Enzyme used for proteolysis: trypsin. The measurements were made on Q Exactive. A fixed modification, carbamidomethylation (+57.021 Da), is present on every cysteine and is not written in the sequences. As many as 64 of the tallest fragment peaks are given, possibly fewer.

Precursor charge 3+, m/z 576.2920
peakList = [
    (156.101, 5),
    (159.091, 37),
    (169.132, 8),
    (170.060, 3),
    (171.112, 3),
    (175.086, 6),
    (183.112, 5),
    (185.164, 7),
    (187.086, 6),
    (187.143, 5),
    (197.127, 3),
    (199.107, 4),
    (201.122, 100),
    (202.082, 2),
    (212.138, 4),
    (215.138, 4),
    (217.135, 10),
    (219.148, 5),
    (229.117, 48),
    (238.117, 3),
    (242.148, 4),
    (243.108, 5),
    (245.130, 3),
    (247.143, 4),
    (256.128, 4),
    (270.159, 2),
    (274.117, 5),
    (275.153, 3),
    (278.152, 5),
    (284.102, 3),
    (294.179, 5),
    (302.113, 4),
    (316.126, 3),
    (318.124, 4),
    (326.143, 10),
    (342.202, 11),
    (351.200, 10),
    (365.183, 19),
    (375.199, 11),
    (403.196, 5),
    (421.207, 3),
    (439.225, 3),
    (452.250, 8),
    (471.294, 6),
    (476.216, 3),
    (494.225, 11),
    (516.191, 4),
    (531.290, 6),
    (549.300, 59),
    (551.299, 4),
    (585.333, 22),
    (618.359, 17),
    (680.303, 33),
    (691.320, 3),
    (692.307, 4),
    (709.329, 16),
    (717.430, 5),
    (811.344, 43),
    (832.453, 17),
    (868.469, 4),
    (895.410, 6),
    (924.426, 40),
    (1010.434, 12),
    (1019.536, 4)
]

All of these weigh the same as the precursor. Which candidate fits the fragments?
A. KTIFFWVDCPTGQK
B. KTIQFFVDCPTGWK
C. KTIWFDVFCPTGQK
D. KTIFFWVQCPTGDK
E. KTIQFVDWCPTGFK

Pick E, KTIQFVDWCPTGFK. In terms of matched b and y ions, the counts are 0 for A, 2 for B, 0 for C, 0 for D and 12 for E.

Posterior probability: 0.99
Marked peaks:
* 294.179 = y2+
* 351.200 = y3+
* 452.250 = y4+
* 549.300 = y5+
* 275.153 = y5++
* 709.329 = y6+
* 895.410 = y7+
* 1010.434 = y8+
* 471.294 = b4+
* 618.359 = b5+
* 717.430 = b6+
* 832.453 = b7+
* 531.290 = y5-H2O+
* 691.320 = y6-H2O+
* 692.307 = y6-NH3+
* 212.138 = b2-H2O+
* 238.117 = PTG-H2O internal
* 256.128 = PTG internal
* 375.199 = QFV internal
* 403.196 = PTGF internal
* 159.091 = Imm-W